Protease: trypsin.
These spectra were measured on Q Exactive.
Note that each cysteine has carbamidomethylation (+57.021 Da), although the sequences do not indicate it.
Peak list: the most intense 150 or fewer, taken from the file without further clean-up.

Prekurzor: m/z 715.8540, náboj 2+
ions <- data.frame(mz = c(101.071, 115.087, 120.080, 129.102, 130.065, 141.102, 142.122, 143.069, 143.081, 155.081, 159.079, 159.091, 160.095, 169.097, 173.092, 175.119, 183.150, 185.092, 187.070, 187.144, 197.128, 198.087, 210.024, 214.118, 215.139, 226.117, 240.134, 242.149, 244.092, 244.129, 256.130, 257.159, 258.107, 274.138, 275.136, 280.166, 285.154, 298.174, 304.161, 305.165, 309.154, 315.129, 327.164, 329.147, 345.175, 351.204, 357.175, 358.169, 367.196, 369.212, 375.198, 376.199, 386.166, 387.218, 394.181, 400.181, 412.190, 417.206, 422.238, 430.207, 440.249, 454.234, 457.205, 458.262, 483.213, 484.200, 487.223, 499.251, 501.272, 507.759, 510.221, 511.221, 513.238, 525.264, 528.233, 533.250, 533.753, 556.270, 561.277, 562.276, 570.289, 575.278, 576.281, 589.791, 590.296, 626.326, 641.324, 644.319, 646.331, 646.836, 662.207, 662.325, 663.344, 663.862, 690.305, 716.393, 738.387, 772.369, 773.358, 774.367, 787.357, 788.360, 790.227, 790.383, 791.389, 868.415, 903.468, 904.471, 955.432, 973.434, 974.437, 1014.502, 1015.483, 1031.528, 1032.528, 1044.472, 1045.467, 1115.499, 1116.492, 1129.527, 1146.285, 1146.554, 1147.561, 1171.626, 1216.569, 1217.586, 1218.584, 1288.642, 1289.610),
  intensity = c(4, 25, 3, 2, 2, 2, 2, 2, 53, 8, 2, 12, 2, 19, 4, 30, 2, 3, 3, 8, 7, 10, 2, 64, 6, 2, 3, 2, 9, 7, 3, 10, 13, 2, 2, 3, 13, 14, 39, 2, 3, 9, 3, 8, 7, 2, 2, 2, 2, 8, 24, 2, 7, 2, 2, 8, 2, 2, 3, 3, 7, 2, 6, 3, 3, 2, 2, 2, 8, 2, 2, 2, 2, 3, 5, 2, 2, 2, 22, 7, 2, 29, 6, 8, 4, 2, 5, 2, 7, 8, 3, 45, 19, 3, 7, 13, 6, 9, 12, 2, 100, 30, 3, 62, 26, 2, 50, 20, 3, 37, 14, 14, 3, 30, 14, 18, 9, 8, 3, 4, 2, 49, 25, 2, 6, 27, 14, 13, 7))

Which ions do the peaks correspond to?
175.119: y1+ +R
304.161: y2+ +E
375.198: y3+ +A
561.277: y4+ +W
662.325: y5+ +T
790.383: y6+ +Q
903.468: y7+ +L
1031.528: y8+ +Q
1146.554: y9+ +D
1217.586: y10+ +A
143.081: b2+ +AA
214.118: b3+ +A
285.154: b4+ +A
400.181: b5+ +D
641.324: b7+ +QL
358.169: y3-NH3+
644.319: y5-H2O+
772.369: y6-H2O+
773.358: y6-NH3+
1014.502: y8-NH3+
1129.527: y9-NH3+
115.087: a2+
257.159: a4+
187.070: AD internal
242.149: QL internal
244.092: DQ internal
258.107: AAD internal
315.129: ADQ internal
329.147: AAAD internal
357.175: DQL internal
386.166: AADQ internal
101.071: Q immonium
159.091: W immonium
160.095: W immonium isotope
305.165: y2+ isotope
376.199: y3+ isotope
562.276: y4+ isotope
774.367: y6-NH3+ isotope
791.389: y6+ isotope
904.471: y7+ isotope
1032.528: y8+ isotope
1147.561: y9+ isotope
1218.584: y10+ isotope

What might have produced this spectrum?
AAAADQLQTWAER
Conf.: secure, 99%
Not ruled out: none
Further peaks fit a co-eluting peptide: LTTAAWPDGVDER (2+, m/z 715.85): b2+ 215.139, b5+ 458.262, y5+ 575.278, y6+ 690.305, y7+ 787.357, y8+ 973.434, y9+ 1044.472